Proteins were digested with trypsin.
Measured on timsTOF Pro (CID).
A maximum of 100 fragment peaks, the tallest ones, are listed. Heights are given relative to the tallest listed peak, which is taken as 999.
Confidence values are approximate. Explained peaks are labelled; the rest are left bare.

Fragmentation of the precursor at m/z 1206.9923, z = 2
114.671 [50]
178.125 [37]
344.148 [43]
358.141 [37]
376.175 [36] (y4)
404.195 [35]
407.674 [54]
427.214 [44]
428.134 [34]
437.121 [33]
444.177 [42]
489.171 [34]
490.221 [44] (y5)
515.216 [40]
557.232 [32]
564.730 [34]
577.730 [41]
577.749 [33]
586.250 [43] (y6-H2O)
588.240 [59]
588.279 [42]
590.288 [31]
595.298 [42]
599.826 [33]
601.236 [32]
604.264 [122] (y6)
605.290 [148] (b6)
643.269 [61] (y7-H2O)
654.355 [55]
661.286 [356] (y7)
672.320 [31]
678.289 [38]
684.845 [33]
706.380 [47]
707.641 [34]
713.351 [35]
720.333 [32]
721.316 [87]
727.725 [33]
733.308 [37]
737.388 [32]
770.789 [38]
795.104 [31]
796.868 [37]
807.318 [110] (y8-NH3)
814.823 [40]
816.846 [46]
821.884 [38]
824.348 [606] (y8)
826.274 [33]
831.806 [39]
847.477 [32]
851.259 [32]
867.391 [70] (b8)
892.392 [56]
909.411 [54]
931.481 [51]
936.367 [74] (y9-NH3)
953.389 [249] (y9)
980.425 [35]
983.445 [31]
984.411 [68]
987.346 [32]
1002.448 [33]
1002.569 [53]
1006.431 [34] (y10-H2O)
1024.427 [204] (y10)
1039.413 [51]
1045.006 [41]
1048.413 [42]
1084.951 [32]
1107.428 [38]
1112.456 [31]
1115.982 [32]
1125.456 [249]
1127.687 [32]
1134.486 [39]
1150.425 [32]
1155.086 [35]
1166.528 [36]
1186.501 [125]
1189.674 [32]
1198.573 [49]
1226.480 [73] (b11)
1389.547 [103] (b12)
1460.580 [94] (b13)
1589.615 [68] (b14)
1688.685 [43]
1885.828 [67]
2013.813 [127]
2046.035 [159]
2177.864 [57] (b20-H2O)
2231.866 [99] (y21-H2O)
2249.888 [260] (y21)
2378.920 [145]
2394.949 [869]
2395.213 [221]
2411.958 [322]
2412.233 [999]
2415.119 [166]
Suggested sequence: YGLDGVDFDDEYAEYGNNGTAQ
Est. probability: 0.99
Formula: C104H141N25O42 | Monoisotopic mass: 2411.9666 Da | Precursor error: +1.4 ppm | Share of listed intensity explained: 32% | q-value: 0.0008 | Neutral mass: 2411.970 Da